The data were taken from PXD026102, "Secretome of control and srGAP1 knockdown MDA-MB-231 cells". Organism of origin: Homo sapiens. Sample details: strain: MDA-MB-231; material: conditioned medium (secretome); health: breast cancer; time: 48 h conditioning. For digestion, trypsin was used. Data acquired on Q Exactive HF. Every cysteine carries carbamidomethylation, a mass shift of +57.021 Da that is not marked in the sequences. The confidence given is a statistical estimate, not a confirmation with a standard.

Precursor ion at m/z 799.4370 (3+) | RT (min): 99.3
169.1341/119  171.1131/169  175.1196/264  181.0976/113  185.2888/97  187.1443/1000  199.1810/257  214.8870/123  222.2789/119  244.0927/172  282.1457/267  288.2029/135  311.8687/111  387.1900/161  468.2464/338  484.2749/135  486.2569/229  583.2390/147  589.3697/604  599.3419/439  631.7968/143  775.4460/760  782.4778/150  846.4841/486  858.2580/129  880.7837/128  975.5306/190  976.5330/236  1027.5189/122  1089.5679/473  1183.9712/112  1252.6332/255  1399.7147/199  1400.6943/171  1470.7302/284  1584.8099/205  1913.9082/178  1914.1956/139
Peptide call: TLPTTSVIIAFYNEAWSTLLR
Probability correct: 99%
PTMs: none
Chemical formula: C112H174N26O32
Calculated monoisotopic mass: 2395.2787 Da
Backbone bonds with an ion: 10 of 20
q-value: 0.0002
Protein: Polypeptide N-acetylgalactosaminyltransferase 4 (GALNT4, Q8N4A0)
Position in protein: 133-153
Protein's organism: Homo sapiens
What each peak is:
m/z 175.1196: y1
m/z 288.2029: y2
m/z 589.3697: y5
m/z 775.4460: y6
m/z 846.4841: y7
m/z 975.5306: y8
m/z 1089.5679: y9
m/z 1252.6332: y10
m/z 1399.7147: y11
m/z 1470.7302: y12
m/z 187.1443: a2
m/z 244.0927: internal-NE
m/z 387.1900: internal-PTTS
m/z 486.2569: internal-PTTSV
m/z 599.3419: internal-PTTSVI